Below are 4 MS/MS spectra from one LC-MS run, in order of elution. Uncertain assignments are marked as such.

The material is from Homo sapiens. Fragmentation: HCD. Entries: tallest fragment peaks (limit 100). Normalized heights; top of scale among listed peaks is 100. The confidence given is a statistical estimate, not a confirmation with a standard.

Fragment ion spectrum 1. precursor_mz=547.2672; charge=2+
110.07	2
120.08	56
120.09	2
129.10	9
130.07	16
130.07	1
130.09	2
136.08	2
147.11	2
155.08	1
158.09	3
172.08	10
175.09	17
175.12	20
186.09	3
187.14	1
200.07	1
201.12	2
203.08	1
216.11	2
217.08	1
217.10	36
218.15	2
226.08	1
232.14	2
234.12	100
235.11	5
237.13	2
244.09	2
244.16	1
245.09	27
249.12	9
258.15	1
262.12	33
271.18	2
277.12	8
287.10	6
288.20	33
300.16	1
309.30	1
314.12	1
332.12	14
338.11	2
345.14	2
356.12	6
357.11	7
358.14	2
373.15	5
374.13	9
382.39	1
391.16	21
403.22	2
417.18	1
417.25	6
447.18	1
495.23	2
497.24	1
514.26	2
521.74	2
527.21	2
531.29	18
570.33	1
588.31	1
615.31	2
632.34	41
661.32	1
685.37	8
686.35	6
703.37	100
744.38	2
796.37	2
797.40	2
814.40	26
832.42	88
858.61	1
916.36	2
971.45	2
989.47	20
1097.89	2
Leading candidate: NFEATNELR 99%
Mass error: -0.1 ppm | Source protein: RNA polymerase II-associated protein 3 (RPAP3, Q9H6T3)
Ion assignments: 175.12 = y1 | 288.20 = y2 | 417.25 = y3 | 531.29 = y4 | 632.34 = y5 | 703.37 = y6 | 832.42 = y7 | 262.12 = b2 | 391.16 = b3 | 158.09 = y1-NH3 | 271.18 = y2-NH3 | 514.26 = y4-NH3 | 615.31 = y5-NH3 | 685.37 = y6-H2O | 686.35 = y6-NH3 | 814.40 = y7-H2O | 245.09 = b2-NH3 | 373.15 = b3-H2O | 374.13 = b3-NH3 | 234.12 = a2 | 226.08 = int. NE-H2O | 244.09 = int. NE | 249.12 = int. FE-CO | 277.12 = int. FE | 345.14 = int. TNE | 120.08 = imm F

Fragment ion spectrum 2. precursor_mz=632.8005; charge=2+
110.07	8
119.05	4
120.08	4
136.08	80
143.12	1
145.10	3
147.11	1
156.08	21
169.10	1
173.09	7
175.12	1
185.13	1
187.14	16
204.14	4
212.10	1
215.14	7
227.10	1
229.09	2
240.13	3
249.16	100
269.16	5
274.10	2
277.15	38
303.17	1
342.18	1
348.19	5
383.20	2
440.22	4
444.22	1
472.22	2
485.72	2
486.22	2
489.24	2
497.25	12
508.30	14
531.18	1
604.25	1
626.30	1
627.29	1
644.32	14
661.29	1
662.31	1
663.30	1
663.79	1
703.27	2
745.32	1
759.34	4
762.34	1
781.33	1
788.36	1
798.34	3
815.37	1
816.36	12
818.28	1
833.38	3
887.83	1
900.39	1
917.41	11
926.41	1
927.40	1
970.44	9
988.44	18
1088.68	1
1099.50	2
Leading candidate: YLATGDFGGNLH 99%
Mass error: -1.5 ppm | Source protein: Dynein axonemal assembly factor 10 (DNAAF10, Q96MX6)
Ion assignments: 156.08 = y1 | 269.16 = y2 | 383.20 = y3 | 440.22 = y4 | 497.25 = y5 | 644.32 = y6 | 759.34 = y7 | 816.36 = y8 | 917.41 = y9 | 988.44 = y10 | 277.15 = b2 | 348.19 = b3 | 627.29 = y6-NH3 | 900.39 = y9-NH3 | 970.44 = y10-H2O | 485.72 = y10-H2O^2 | 249.16 = a2 | 145.10 = int. AT-CO | 173.09 = int. AT | 185.13 = int. LA | 229.09 = int. GGN | 274.10 = int. TGD | 342.18 = int. GGNL | 110.07 = imm H | 120.08 = imm F | 136.08 = imm Y

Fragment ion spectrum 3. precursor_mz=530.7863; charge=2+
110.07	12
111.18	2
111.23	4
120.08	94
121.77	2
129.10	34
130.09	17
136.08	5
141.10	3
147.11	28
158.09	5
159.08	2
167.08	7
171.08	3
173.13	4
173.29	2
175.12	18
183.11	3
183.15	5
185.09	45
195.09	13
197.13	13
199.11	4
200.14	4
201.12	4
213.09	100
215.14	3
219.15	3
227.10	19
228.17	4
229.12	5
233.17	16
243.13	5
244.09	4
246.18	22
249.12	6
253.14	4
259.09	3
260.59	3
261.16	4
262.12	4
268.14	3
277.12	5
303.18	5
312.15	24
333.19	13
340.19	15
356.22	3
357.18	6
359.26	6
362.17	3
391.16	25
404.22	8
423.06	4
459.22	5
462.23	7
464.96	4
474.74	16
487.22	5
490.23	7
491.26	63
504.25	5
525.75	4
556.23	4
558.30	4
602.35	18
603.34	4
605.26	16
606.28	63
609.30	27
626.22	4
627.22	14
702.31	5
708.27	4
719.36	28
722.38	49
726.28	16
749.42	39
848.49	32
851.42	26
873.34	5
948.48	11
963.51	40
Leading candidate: PDVFNQ(deam)IVK 60% or PDVFN(deam)QIVK 40%
Same sequence; the site is what is uncertain.
Source protein: RNA polymerase II-associated protein 3 (RPAP3, Q9H6T3)
Ion assignments under the best match: 147.11 = y1 | 246.18 = y2 | 359.26 = y3 | 602.35 = y5 | 749.42 = y6 | 848.49 = y7 | 963.51 = y8 | 213.09 = b2 | 312.15 = b3 | 459.22 = b4 | 702.31 = b6 | 129.10 = y1-H2O | 130.09 = y1-NH3 | 228.17 = y2-H2O | 185.09 = a2 | 215.14 = int. Q(deam)I-CO | 243.13 = int. Q(deam)I | 244.09 = int. NQ(deam) | 262.12 = int. FN | 357.18 = int. NQ(deam)I | 391.16 = int. FNQ(deam) | 490.23 = int. VFNQ(deam) | 504.25 = int. FNQ(deam)I | 120.08 = imm F

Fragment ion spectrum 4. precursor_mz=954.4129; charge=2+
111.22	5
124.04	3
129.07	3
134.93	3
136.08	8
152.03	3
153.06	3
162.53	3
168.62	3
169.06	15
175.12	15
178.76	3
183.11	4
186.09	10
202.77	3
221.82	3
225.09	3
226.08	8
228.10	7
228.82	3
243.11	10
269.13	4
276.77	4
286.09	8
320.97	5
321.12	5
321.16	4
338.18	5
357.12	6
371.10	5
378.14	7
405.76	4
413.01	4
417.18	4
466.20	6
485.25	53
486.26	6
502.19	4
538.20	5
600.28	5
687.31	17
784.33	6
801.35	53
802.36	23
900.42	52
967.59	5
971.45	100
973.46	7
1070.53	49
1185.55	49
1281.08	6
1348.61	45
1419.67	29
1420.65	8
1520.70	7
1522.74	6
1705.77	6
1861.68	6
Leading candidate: (ac)-QGC(cam)TAYDVAVNSDFYR 99%
Mass error: -2.3 ppm | Source protein: PIH1 domain-containing protein 1 (PIH1D1, Q9NWS0)
Ion assignments: 175.12 = y1 | 338.18 = y2 | 485.25 = y3 | 600.28 = y4 | 687.31 = y5 | 801.35 = y6 | 900.42 = y7 | 971.45 = y8 | 1070.53 = y9 | 1185.55 = y10 | 1348.61 = y11 | 1419.67 = y12 | 1520.70 = y13 | 228.10 = b2 | 321.16 = y2-NH3 | 784.33 = y6-NH3 | 371.10 = b3-NH3 | 136.08 = imm Y